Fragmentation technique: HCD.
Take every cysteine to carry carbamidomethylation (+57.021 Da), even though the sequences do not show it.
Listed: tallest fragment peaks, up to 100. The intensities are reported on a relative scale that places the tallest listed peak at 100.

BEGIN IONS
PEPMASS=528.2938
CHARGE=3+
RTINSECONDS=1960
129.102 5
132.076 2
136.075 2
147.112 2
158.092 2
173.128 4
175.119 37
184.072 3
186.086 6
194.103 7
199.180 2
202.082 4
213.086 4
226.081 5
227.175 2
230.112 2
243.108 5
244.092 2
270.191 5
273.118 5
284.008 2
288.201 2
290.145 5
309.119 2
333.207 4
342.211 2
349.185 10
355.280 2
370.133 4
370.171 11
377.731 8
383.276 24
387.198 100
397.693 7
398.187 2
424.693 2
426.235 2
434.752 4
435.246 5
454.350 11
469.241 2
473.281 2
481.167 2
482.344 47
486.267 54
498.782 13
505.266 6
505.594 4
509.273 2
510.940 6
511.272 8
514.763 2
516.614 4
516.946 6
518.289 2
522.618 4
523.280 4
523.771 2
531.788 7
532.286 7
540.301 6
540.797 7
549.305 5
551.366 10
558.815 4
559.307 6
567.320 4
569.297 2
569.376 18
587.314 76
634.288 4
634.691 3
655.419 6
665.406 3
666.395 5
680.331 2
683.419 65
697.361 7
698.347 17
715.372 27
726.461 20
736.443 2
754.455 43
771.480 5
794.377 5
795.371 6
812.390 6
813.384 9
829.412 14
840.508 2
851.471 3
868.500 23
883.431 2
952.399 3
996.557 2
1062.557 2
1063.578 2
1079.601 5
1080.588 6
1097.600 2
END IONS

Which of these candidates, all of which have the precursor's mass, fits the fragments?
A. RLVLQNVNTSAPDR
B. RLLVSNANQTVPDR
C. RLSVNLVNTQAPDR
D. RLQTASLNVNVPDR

B, RLLVSNANQTVPDR. Per candidate, the matched b and y ions number 6 for A, 22 for B, 7 for C and 8 for D.

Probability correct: 99%
Marked peaks: 158.09: y1-NH3, 175.12: y1, 184.07: internal SN-H2O, 186.09: internal NA, 194.10: y3^2+, 199.18: internal LL-CO, 202.08: internal SN, 213.09: internal PD, 227.18: internal LL, 230.11: internal QT, 243.11: internal NQ, 270.19: b2, 273.12: y2-NH3, 290.15: y2, 333.21: b6-H2O^2+, 342.21: b6^2+, 349.19: y6-H2O^2+, 355.28: a3, 370.17: y3-NH3, 377.73: b7^2+, 383.28: b3, 387.20: y3, 426.24: b8-NH3^2+, 434.75: b8^2+, 454.35: a4, 469.24: y4-NH3, 482.34: b4, 486.27: y4, 498.78: b9^2+, 522.62: p-NH3^3+, 540.30: b10-H2O^2+, 540.80: b10-NH3^2+, 549.31: b10^2+, 551.37: b5-H2O, 569.30: y5-H2O, 569.38: b5, 587.31: y5, 655.42: a6, 665.41: b6-H2O, 666.40: b6-NH3, 683.42: b6, 697.36: y6-H2O, 698.35: y6-NH3, 715.37: y6, 726.46: a7, 736.44: b7-H2O, 754.46: b7, 812.39: y7-NH3, 829.41: y7, 840.51: a8, 851.47: b8-NH3, 868.50: b8, 883.43: y8-NH3, 996.56: b9, 1079.60: b10-H2O, 1097.60: b10